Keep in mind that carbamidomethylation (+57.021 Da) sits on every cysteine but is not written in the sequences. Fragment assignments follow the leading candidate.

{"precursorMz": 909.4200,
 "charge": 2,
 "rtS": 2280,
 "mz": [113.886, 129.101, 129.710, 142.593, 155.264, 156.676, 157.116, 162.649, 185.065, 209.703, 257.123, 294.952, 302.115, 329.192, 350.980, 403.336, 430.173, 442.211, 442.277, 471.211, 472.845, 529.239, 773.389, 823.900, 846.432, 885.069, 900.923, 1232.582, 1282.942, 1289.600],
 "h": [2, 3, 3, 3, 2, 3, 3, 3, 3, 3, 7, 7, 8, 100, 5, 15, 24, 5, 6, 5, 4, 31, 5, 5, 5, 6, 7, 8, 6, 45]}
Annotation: y3 = 329.192, y4 = 442.277, y8 = 846.432, y12 = 1232.582, y13 = 1289.600, b2 = 302.115, b3 = 430.173, b4 = 529.239, internal-QQ = 257.123
Potential peptides: {"[Acetyl]-MQQVGGNSQTESSLPGR": "high, 90%"}
Elemental formula: C72H120N24O29S; Calculated monoisotopic mass: 1816.8374 Da; Explained intensity: 71%; Protein match: C-Jun-amino-terminal kinase-interacting protein 3 (MAPK8IP3, Q9UPT6); Residues: 184-200; Precursor neutral mass: 1816.825 Da

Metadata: Species sampled: Homo sapiens. The proteins had been digested by trypsin. Tandem mass spectra were obtained by HCD.